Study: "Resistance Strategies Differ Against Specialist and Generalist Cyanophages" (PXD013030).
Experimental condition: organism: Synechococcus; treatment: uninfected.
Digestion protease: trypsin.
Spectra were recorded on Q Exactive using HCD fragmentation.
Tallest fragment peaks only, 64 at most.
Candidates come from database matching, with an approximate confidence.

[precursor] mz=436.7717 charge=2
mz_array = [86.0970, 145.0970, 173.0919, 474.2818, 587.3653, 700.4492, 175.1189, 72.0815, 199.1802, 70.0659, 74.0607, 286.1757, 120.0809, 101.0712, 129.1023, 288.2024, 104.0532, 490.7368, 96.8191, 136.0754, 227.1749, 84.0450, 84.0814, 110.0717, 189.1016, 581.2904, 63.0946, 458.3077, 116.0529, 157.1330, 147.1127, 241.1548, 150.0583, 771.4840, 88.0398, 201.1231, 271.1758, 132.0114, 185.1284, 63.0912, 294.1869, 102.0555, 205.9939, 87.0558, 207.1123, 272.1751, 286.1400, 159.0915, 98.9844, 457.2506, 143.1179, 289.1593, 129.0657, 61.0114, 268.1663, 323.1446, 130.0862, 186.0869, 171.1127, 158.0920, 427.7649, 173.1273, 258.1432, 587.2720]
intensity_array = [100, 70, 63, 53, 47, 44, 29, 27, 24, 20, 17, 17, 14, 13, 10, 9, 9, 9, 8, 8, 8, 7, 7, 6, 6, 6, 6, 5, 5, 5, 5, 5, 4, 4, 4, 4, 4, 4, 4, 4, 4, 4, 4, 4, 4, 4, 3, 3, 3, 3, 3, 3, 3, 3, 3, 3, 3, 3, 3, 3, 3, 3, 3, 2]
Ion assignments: 74.0607 [a1]; 86.0970 [immonium L/I]; 145.0970 [a2]; 157.1330 [AL-CO internal]; 158.0920 [y1-NH3]; 159.0915 [immonium W]; 173.0919 [b2]; 175.1189 [y1]; 185.1284 [AL internal]; 199.1802 [LI-CO internal]; 227.1749 [LI internal]; 268.1663 [b3-H2O]; 271.1758 [y2-NH3]; 286.1757 [b3]; 288.2024 [y2]; 294.1869 [y4 2+]; 427.7649 [prec-H2O 2+]; 457.2506 [y3-NH3]; 474.2818 [y3]; 587.3653 [y4]; 700.4492 [y5]; 771.4840 [y6]
Putative peptide: TALIWIR - 0.99
PTMs: none; Chemical formula: C42H69N11O9; Monoisotopic mass: 871.5280 Da; Explained intensity: 68%; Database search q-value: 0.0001; Precursor neutral mass: 871.529 Da